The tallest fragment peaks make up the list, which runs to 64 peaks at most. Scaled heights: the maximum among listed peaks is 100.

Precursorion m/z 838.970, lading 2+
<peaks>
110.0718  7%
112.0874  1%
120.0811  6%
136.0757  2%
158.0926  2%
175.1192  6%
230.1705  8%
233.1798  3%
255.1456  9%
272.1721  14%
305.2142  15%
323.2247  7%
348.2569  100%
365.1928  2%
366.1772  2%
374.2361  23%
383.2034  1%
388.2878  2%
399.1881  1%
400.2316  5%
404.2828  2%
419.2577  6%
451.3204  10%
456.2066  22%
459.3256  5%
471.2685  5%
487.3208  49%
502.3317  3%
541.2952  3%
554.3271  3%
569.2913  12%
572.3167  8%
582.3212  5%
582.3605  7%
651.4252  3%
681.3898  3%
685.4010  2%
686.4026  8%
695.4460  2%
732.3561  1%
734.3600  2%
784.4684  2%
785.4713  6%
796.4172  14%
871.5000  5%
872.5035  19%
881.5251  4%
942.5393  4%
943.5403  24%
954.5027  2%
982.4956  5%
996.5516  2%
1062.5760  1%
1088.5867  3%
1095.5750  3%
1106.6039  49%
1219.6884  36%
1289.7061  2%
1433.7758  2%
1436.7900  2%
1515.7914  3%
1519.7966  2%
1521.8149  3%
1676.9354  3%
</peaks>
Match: [TMTpro]-NYVDWIMK[TMTpro] - 90%
PTMs: a TMTpro tag on the N-terminus and a TMTpro tag on K8
Molecular formula: C66[13C]14H123N13[15N]4O19S
Bond coverage: 7 of 7
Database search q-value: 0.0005
Source protein: Complement C1s subcomponent (C1S, P09871)
Order taken from the database: none
Annotated peaks:
  451.3204 y(1)
  582.3605 y(2)
  695.4460 y(3)
  881.5251 y(4)
  996.5516 y(5)
  419.2577 b(1)
  582.3212 b(2)
  681.3898 b(3)
  796.4172 b(4)
  982.4956 b(5)
  1095.5750 b(6)
  554.3271 a(2)
  954.5027 a(5)
  1676.9354 prec
  136.0757 imm. Y
  305.2142 cleaved tag

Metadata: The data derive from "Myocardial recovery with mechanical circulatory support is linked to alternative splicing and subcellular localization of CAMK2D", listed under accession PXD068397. The sample is from Homo sapiens. The proteins were cleaved with trypsin. Analysis was carried out on Q Exactive HF-X. These are deconvoluted peaks, so an ion of higher charge, the precursor included, can appear at its 1+ m/z.